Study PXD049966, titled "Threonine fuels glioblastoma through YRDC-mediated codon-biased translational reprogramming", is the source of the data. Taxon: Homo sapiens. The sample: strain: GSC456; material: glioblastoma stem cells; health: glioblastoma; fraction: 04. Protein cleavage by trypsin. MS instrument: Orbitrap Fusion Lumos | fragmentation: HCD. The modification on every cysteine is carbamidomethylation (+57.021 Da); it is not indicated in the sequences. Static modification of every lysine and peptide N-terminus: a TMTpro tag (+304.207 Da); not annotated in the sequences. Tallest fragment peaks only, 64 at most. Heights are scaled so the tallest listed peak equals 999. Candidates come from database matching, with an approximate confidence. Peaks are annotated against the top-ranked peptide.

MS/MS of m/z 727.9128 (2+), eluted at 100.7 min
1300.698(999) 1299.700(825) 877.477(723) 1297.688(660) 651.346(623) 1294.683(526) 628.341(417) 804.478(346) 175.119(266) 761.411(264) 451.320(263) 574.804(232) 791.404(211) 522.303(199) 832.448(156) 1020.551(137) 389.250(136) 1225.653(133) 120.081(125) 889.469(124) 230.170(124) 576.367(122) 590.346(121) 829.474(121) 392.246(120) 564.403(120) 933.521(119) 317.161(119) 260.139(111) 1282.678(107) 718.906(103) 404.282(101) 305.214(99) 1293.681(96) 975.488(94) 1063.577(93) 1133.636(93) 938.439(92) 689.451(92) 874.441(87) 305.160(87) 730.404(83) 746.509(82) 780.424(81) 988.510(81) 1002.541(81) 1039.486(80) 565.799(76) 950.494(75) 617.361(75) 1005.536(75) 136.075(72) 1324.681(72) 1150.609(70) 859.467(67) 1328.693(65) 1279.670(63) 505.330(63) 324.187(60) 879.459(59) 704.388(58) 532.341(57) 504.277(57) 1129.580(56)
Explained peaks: y5 at 651.346; b5 at 804.478; y1 at 175.119; y4 at 522.303; b7 at 1020.551; imm(F) at 120.081; b3 at 576.367; b1 at 392.246; b6 at 933.521; p-H2O++ at 718.906; cleaved tag at 305.214; y9 at 1063.577; b8 at 1133.636; b4 at 689.451; y2-NH3 at 305.160; b7-H2O at 1002.541; y8 at 950.494; b2 at 505.330; y7 at 879.459
Candidate sequences:
1. SLALDESLFR (confident, 99%)
Mass error: +0.6 ppm
Intensity explained: 26%
Neutral mass: 1453.811 Da
Cleavage: one end was not made by the enzyme
Order not fixed by the main ion series: none